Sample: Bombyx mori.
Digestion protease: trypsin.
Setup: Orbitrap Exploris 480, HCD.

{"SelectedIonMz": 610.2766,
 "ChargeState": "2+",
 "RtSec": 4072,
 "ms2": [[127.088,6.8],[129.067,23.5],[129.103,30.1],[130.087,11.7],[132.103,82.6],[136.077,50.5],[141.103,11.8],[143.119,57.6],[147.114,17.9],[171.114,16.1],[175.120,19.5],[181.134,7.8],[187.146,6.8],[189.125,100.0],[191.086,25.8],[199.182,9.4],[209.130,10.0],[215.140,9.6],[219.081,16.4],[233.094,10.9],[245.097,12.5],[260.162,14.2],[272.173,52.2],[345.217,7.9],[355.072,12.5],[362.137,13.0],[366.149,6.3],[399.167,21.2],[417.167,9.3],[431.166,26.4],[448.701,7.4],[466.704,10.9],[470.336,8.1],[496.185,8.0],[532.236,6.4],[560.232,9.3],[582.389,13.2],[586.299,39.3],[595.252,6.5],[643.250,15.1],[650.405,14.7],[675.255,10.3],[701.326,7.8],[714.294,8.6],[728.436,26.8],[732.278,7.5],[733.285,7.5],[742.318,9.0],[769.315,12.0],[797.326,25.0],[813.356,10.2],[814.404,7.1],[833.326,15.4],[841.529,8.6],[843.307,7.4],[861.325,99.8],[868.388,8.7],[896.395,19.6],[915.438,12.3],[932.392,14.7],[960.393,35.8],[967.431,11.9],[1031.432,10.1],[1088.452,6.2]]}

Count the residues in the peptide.
Residue count: 12.

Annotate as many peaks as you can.
132.103 y(1) | 171.114 y(2)-18 | 189.125 y(2) | 191.086 a(2) | 219.081 b(2) | 260.162 y(3) | 366.149 b(3) | 431.166 b(8)^2 | 532.236 a(5) | 560.232 b(5) | 675.255 b(6) | 732.278 b(7) | 797.326 b(8)-64 | 833.326 a(8) | 843.307 b(8)-18 | 861.325 b(8) | 896.395 b(9)-64 | 932.392 a(9) | 960.393 b(9) | 967.431 b(10)-64 | 1031.432 b(10) | 1088.452 b(11)

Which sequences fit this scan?
M(+15.99)AFGHDGEVAGL - very high, 99%

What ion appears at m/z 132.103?
The peak at m/z 132.103 belongs to y(1), i.e. the last residue (L), charge 1+.

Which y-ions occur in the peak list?
y1, y2 and y3.

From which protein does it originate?
Low molecular mass lipoprotein 4 (LP4, Q00801), residues 241 to 252; the same sequence is also encoded elsewhere (other genes: 1).